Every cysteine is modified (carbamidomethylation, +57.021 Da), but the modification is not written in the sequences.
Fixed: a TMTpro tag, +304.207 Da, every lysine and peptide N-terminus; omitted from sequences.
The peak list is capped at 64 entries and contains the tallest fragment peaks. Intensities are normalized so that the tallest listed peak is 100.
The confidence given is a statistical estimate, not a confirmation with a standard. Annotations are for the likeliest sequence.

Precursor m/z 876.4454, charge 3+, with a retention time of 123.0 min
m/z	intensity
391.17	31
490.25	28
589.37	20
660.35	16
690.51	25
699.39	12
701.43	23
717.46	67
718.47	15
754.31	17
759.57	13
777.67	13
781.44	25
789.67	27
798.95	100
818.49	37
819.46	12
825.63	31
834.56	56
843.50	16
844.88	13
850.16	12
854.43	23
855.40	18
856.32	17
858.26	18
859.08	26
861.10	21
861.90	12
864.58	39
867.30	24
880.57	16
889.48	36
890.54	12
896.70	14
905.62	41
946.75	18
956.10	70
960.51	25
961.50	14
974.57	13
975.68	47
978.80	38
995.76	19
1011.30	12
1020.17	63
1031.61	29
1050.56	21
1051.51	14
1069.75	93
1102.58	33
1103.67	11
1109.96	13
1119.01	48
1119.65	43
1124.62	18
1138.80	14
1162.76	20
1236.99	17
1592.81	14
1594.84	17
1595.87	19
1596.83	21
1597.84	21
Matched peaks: 391.17 is y3 +SER, 490.25 is y4 +V, 589.37 is y5 +V, 660.35 is y6 +A, 717.46 is y7 +G, 818.49 is y8 +T, 889.48 is y9 +A, 960.51 is y10 +A, 1031.61 is y11 +A, 1102.58 is y12 +A, 781.44 is b4, 880.57 is b5 +V, 1124.62 is b7 +DE, 1596.83 is b12, 798.95 is b12++, 834.56 is b13++ +A, 905.62 is b15++ +AA, 956.10 is b16++ +T, 1020.17 is b18++ +GA, 1069.75 is b19++ +V, 1119.01 is b20++ +V, 1162.76 is b21++ +S, 825.63 is b13-H2O++, 861.10 is b14-H2O++, 975.68 is b17-H2O++, 699.39 is y7-H2O or b10++, 718.47 is y7 M+1, 819.46 is y8 M+1, 890.54 is y9 M+1, 961.50 is y10 M+1, 1103.67 is y12 M+1, 1597.84 is b12 M+1
Matches: {"TFVEVDEN[+0.9840]GTQAAAATGAVVSER": "highly likely"}
Modifications: deamidation on N8; Matched intensity: 64%; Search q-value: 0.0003; Source protein: Serpin B12 (SERPINB12, Q96P63); Location: 348-370; Protein's organism: Homo sapiens

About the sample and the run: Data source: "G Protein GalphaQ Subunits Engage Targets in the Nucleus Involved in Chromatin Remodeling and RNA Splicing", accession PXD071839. The sample is from Homo sapiens. Sample conditions: strain: HEK293A; material: cells; extract: streptavidin pulldown of biotinylated proteins; multiplexed conditions: Galphaq(Q209L)-TurboID, Galphaq(wild type)-TurboID, TurboID-CaaX control. Enzyme: trypsin. The instrument in this experiment was Orbitrap Fusion; ions were fragmented by CID. Low-resolution MS/MS; allow 0.5 m/z on fragment masses.